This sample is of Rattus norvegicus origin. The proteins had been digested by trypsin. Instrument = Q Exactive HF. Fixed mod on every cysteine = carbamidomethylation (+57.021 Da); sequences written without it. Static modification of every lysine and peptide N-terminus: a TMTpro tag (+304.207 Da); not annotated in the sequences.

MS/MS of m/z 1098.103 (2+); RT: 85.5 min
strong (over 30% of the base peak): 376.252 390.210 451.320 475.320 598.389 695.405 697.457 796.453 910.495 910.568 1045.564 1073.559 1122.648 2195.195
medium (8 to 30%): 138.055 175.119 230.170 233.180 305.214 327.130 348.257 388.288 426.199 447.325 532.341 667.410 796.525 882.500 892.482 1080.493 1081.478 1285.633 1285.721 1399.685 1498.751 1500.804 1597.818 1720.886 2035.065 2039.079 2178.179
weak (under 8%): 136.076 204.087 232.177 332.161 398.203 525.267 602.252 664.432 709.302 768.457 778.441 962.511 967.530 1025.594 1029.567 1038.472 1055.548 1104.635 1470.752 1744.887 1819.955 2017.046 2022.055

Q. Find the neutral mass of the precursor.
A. 2194.191 Da, calculated as (m/z − 1.00728) × 2.

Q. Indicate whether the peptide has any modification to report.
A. No modification to report.

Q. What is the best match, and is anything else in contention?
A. AVGYTNYPDNVVFK (99%)

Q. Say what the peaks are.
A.
- 136.076: imm. Y
- 305.214: intact tag
- 327.130: internal PDN
- 348.257: a1
- 376.252: b1
- 426.199: internal PDNV
- 447.325: a2
- 451.320: y1
- 475.320: b2
- 525.267: internal PDNVV
- 532.341: b3
- 598.389: y2
- 667.410: a4
- 695.405: b4
- 697.457: y3
- 768.457: a5
- 778.441: b5-H2O
- 796.453: b5
- 796.525: y4
- 882.500: a6
- 892.482: b6-H2O
- 910.495: b6
- 910.568: y5
- 1025.594: y6
- 1045.564: a7
- 1055.548: b7-H2O
- 1073.559: b7
- 1104.635: y7-H2O
- 1122.648: y7
- 1285.633: b9
- 1285.721: y8
- 1399.685: b10
- 1470.752: a11
- 1498.751: b11
- 1500.804: y10
- 1597.818: b12
- 1720.886: y12
- 1744.887: b13
- 1819.955: y13
- 2195.195: prec

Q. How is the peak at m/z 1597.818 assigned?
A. The ion b12 accounts for m/z 1597.818: the first 12 residues (AVGYTNYPDNVV), charge 1+.